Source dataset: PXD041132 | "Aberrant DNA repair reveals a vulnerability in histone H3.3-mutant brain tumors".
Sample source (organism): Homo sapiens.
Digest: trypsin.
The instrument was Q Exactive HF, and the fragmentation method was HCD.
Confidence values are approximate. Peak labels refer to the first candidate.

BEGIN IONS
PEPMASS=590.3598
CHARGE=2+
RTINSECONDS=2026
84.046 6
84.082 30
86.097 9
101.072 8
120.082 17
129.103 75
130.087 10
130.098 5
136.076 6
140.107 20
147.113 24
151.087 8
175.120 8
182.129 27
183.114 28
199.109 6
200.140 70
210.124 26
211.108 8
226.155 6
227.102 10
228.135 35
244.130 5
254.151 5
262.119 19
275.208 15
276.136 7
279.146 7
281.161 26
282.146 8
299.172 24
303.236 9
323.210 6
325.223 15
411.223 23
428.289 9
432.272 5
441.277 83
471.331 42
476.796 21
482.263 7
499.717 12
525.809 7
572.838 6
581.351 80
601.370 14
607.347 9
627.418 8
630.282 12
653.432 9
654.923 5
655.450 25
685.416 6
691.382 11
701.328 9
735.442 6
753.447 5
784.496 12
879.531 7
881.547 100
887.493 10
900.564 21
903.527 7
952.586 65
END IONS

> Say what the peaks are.
y1 +K = 147.113; y2 +K = 275.208; y4 +PV = 471.331; y5 +K[+56.0262] = 655.450; y6 +E = 784.496; y7 +P = 881.547; y7 2+ = 441.277; y8 +A = 952.586; y8 2+ = 476.796; b2 +QV = 228.135; b3 +A = 299.172; y1-H2O = 129.103; y1-NH3 = 130.087; y7-H2O 2+ = 432.272; b2-H2O = 210.124; b2-NH3 = 211.108; b3-H2O = 281.161; b3-NH3 = 282.146; b6-H2O = 691.382; b8-H2O = 887.493; a1 = 101.072; a2 = 200.140; p-H2O 2+ = 581.351; internal PE-CO = 199.109; internal PE = 227.102; internal PVK = 325.223; internal PEK[+56.0262] = 411.223; internal APEK[+56.0262] = 482.263; internal PEK[+56.0262]PV = 607.347; internal PEK[+56.0262]PVK = 735.442; immonium E-H2O = 84.046; immonium K-NH3 = 84.082

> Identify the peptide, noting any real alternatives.
  QVAPEK[+56.0262]PVKK [90%]

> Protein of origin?
Activated RNA polymerase II transcriptional coactivator p15 (SUB1, P53999), residues 30 to 39.

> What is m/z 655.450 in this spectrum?
The ion y5 accounts for m/z 655.450: the last 5 residues (KPVKK), charge 1+.